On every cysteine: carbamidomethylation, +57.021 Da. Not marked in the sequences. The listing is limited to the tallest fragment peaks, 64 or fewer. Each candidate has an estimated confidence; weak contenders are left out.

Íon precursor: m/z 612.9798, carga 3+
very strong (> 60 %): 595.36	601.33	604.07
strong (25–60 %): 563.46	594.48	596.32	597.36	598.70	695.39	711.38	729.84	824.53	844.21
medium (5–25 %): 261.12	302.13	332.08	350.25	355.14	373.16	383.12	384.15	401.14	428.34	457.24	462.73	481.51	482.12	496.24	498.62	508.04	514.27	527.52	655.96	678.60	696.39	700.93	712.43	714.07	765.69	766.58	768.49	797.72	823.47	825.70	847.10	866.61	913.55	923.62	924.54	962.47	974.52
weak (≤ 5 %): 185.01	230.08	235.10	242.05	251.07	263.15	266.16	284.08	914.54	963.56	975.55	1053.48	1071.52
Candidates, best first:
1) K[+4.0251]TCTTVAFTQVNSEDK[+4.0251] (99%)
Mods: a SILAC label on K1 and a SILAC label on K16
Molecular formula: C76H117[2H]8N21O29S
Calculated monoisotopic mass: 1835.9175 Da
Bond coverage: 5 of 15
Protein match: Large ribosomal subunit protein eL8 (RPL7A, P62424)
Taxon: Homo sapiens
Measured neutral mass: 1835.918 Da
Order not fixed by the main ion series: K1-A7, Q10-N12, S13-E14, D15-K16
Identified fragments:
mz,ion
266.16,y2
457.24,b8 2+
462.73,y8 2+
482.12,y4
508.04,b9 2+
527.52,y9-H2O 2+
596.32,y5 or b5
678.60,b12 2+
695.39,y6 or b6
766.58,b7
823.47,y7
844.21,b15 2+ or y15-H2O 2+
913.55,b8
914.54,b8 M+1
924.54,y8
1071.52,y9

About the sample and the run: The biological material was derived from Homo sapiens. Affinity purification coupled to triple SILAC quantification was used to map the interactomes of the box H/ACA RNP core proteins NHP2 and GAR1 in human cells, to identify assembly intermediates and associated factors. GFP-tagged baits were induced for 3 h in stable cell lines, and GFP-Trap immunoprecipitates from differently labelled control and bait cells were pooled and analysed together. Sample details: strain: HEK293 Flp-In T-REx; material: GFP-Trap immunoprecipitate from whole-cell extract; treatment: doxycycline induction of GFP-tagged bait; time: 3 h induction; extract: SDS-PAGE gel slices, in-gel trypsin digest; mixed silac conditions: parental control cells (light), GFP-NHP2 (medium), GFP-GAR1 (heavy). The digestion used trypsin. Data were collected on LTQ Orbitrap Elite. Expect fragment mass errors of up to 0.5 m/z.